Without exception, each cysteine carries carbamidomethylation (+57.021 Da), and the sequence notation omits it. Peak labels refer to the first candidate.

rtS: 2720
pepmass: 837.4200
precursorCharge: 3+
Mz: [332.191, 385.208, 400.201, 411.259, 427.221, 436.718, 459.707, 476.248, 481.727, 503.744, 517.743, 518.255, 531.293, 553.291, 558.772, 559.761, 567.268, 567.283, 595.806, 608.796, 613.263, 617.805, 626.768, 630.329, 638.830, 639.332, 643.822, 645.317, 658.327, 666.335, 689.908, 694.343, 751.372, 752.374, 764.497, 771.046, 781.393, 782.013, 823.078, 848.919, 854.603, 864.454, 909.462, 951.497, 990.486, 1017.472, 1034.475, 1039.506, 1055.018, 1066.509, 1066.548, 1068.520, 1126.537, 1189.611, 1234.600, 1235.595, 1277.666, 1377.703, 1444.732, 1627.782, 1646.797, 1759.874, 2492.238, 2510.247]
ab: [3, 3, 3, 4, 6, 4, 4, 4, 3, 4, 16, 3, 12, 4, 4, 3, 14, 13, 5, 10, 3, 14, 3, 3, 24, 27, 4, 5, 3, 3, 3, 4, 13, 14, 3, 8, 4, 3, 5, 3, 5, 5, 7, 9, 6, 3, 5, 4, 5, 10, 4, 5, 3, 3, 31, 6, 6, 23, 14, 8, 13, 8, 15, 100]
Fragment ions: y3+ at 332.191, y5+ at 531.293, y6+ at 694.343, y7+ at 751.372, y8+ at 864.454, y9+ at 951.497, y9++ at 476.248, y10+ at 1066.509, y12++ at 638.830, y13+ at 1377.703, y16++ at 848.919, b10+ at 1034.475, b10++ at 517.743, b11++ at 567.283, b12+ at 1234.600, b12++ at 617.805, b13++ at 666.335, b14+ at 1444.732, b16+ at 1646.797, b17+ at 1759.874, b19++ at 990.486, y12-NH3++ at 630.329, b10-NH3+ at 1017.472, b11-NH3++ at 558.772, b12-H2O++ at 608.796, precursor+ at 2510.247, internal VTPI at 411.259, internal TPID at 427.221, y12++ isotope at 639.332, b12+ isotope at 1235.595
Proposed sequence: VTPHHGGQGYVTPIDSIGYQAANK
Chance of being right: 99%
Modified residues: none | Calculated monoisotopic mass: 2509.2350 Da | Share of listed intensity explained: 69% | Bond coverage: 12 of 23 | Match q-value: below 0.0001 | Neutral mass: 2509.238 Da | Order not fixed by the main ion series: V1-Q8, G9-Y10, Q20-A21, A22-K24

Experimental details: Taxon: Flavobacterium johnsoniae. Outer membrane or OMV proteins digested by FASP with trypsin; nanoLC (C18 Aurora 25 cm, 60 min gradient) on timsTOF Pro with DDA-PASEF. Experimental condition: medium: CYE medium. Digestion of the proteins employed trypsin. Instrument = timsTOF Pro.